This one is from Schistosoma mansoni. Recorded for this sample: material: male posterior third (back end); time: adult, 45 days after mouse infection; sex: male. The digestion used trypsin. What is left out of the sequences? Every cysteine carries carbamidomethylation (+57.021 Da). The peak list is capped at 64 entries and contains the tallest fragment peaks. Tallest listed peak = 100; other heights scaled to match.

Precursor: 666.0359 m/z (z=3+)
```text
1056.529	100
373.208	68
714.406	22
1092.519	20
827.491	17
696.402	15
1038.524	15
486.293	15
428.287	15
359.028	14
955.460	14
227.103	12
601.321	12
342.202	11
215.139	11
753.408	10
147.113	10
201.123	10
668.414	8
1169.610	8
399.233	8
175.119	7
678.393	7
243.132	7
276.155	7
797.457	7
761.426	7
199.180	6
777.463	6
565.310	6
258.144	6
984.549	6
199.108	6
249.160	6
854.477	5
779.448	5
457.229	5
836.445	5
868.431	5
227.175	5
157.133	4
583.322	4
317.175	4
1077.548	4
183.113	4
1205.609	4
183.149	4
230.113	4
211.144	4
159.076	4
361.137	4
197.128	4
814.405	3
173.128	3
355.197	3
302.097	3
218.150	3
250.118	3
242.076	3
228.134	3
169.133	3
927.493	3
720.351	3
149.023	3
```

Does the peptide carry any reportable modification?
No modifications to list.

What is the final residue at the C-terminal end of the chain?
Lysine (K).

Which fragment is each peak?
147.113 [y1 +K]; 276.155 [y2 +E]; 373.208 [y3 +P]; 486.293 [y4 +I]; 601.321 [y5 +D]; 714.406 [y6 +L]; 827.491 [y7 +L]; 243.132 [b2 +EI]; 399.233 [b3 +R]; 583.322 [b5 +PS]; 696.402 [b6 +L]; 797.457 [b7 +T]; 854.477 [b8 +G]; 1056.529 [b10 +SD]; 1169.610 [b11 +I]; 258.144 [y2-H2O]; 355.197 [y3-H2O]; 565.310 [b5-H2O]; 678.393 [b6-H2O]; 779.448 [b7-H2O]; 1038.524 [b10-H2O]; 215.139 [a2]; 159.076 [TG internal]; 173.128 [SL-CO internal]; 183.113 [SL-H2O internal]; 183.149 [IP-CO internal]; 199.108 [PE-CO internal]; 199.180 [IL-CO internal]; 201.123 [SL internal]; 211.144 [IP internal]; 227.103 [PE internal]; 227.175 [IL internal]; 342.202 [DIL internal]; 361.137 [TGSD internal]

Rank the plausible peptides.
EIRPSLTGSDILLDIPEK
ID confidence: almost certain

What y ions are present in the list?
y1, y2, y3, y4, y5, y6 and y7.

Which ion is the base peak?
Assignment for m/z 1056.529: b10, i.e. the first 10 residues (EIRPSLTGSD), charge 1+.

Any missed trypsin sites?
No.